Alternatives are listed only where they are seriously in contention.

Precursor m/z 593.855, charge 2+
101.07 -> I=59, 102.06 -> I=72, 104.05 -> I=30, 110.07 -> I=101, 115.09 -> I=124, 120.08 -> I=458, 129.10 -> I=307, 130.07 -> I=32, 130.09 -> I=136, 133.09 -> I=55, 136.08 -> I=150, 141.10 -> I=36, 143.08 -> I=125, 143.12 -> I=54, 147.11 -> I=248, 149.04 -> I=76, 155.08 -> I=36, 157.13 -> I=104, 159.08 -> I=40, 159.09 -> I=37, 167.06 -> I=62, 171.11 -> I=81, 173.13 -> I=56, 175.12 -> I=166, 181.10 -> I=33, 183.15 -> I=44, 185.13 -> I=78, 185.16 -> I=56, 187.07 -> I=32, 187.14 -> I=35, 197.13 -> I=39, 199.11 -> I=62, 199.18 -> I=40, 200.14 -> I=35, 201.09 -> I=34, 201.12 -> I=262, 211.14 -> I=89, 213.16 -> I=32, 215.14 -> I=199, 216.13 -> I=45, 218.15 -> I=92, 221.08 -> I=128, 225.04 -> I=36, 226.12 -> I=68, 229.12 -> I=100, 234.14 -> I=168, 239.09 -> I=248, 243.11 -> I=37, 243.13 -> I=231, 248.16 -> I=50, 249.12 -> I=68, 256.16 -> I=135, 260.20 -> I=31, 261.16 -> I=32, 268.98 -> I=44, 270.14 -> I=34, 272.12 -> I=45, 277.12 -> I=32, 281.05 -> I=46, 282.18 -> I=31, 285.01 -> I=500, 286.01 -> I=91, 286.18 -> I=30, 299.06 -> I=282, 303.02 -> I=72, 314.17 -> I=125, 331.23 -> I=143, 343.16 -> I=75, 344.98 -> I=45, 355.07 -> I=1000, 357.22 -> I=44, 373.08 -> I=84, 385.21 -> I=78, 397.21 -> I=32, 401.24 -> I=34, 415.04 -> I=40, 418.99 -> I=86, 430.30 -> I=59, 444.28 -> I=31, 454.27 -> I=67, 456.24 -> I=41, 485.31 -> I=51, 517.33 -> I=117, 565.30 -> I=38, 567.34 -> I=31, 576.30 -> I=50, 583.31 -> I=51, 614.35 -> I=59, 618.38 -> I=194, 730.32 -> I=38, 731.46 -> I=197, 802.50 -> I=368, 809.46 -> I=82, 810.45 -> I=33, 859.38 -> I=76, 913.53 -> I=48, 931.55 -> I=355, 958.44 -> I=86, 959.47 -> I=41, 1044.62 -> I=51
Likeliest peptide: none found
Precursor neutral mass: 1185.695 Da

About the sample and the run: Cleaved with trypsin. Data acquired on Q Exactive HF.